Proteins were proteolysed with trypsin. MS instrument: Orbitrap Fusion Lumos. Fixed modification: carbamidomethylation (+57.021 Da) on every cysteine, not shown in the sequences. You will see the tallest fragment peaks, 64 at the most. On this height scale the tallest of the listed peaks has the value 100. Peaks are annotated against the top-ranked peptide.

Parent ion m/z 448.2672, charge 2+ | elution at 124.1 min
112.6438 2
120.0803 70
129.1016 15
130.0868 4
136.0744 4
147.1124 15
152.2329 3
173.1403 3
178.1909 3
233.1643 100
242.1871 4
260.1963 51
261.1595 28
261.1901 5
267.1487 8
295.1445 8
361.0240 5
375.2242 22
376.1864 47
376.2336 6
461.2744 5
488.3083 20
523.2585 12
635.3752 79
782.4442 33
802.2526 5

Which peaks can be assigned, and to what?
147.1124 [y_1] | 260.1963 [y_2] | 375.2242 [y_3] | 488.3083 [y_4] | 635.3752 [y_5] | 782.4442 [y_6] | 261.1595 [b_2] | 129.1016 [y_1-18] | 130.0868 [y_1-17] | 242.1871 [y_2-18] | 233.1643 [a_2] | 267.1487 [int(FF-28)] | 295.1445 [int(FF)] | 376.1864 [int(FLD)] | 523.2585 [int(FFLD)] | 120.0803 [imm. F]

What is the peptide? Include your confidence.
- LFFLDLK (firm)

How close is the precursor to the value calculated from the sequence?
Calculated m/z 448.2680 implies an error of -1.8 ppm.